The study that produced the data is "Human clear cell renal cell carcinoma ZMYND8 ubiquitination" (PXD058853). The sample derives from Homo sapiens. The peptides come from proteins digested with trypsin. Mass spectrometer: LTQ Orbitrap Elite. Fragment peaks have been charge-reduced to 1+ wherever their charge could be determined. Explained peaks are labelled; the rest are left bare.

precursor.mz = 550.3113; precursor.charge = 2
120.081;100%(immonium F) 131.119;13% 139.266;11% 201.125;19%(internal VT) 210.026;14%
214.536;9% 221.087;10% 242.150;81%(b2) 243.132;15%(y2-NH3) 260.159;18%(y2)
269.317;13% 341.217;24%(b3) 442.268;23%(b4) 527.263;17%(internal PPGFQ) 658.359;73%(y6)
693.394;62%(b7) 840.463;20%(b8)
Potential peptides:
- IQVTPPGFQL | 99%
Modified residues: none; Calculated monoisotopic mass: 1098.6073 Da; Mass error: +0.6 ppm; Bond coverage: 5 of 9; Protein match: X-ray repair cross-complementing protein 6 (XRCC6, P12956); Precursor neutral mass: 1098.608 Da; Peptide ends: one end was not made by the enzyme; Stretches of unproven order: I1-Q2, P5-G7, Q9-L10